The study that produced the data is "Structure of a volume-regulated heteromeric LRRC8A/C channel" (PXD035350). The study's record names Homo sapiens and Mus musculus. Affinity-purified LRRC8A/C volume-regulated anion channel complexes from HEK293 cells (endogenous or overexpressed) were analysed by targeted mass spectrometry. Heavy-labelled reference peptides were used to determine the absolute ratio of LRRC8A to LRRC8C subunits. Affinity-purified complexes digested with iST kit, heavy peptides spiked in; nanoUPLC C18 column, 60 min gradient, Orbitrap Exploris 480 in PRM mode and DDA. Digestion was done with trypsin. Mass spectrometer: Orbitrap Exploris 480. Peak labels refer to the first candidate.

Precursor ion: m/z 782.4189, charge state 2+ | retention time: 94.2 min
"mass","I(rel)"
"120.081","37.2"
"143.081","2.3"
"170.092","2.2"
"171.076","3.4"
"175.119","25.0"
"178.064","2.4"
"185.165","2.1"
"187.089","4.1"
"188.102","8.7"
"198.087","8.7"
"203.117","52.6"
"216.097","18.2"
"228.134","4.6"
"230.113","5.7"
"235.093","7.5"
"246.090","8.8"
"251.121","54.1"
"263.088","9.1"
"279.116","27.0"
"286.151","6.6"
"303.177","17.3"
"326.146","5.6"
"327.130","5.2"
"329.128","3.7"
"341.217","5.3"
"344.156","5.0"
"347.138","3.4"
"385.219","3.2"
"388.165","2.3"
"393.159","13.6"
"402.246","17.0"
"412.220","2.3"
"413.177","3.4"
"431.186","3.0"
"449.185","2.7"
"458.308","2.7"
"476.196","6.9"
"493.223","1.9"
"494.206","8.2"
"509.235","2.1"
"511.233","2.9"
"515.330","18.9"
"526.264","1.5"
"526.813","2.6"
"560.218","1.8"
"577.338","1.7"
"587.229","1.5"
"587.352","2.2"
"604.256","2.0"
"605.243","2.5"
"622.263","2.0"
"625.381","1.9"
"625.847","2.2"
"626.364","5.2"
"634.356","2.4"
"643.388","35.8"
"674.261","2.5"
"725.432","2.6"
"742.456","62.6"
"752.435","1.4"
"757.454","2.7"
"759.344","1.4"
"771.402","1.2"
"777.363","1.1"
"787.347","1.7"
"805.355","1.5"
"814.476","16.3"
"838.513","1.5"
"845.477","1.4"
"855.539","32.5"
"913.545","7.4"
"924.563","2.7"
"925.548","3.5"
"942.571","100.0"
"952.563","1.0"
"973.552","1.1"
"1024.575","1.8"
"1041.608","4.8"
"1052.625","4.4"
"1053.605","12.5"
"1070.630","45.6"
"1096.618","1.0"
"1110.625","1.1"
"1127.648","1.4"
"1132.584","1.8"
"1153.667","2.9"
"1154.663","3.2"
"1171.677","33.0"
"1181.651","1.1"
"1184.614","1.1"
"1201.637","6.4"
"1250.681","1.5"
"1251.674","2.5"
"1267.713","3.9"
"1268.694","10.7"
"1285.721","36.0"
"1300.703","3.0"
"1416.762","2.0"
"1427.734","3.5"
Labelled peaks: 175.12 -> y1 +R, 303.18 -> y2 +Q, 402.25 -> y3 +V, 515.33 -> y4 +L, 643.39 -> y5 +Q, 742.46 -> y6 +V, 855.54 -> y7 +I, 942.57 -> y8 +S, 1070.63 -> y9 +Q, 1171.68 -> y10 +T, 1285.72 -> y11 +N, 1416.76 -> y12 +M, 279.12 -> b2 +FM, 393.16 -> b3 +N, 494.21 -> b4 +T, 622.26 -> b5 +Q, 286.15 -> y2-NH3, 385.22 -> y3-NH3, 626.36 -> y5-NH3, 725.43 -> y6-NH3, 838.51 -> y7-NH3, 924.56 -> y8-H2O, 925.55 -> y8-NH3, 1052.63 -> y9-H2O, 1053.61 -> y9-NH3, 526.81 -> y9-H2O^2+, 1153.67 -> y10-H2O, 577.34 -> y10-H2O^2+, 1267.71 -> y11-H2O, 1268.69 -> y11-NH3, 634.36 -> y11-H2O^2+, 476.20 -> b4-H2O, 604.26 -> b5-H2O, 605.24 -> b5-NH3, 805.36 -> b7-NH3, 251.12 -> a2, 188.10 -> internal NT-CO, 198.09 -> internal NT-H2O, 216.10 -> internal NT, 228.13 -> internal VQ, 230.11 -> internal TQ, 246.09 -> internal MN, 326.15 -> internal NTQ-H2O, 329.13 -> internal MNT-H2O, 341.22 -> internal IVQ, 344.16 -> internal NTQ, 347.14 -> internal MNT, 431.19 -> internal NTQS, 120.08 -> F immonium, 1154.66 -> y10-H2O isotope
Call: FMNTQSIVQLVQR
Chance of being right: 0.99
Theoretical neutral mass: 1562.8239 Da; Share of listed intensity explained: 79%; Measured neutral mass: 1562.823 Da; Order not shown by the fragments: none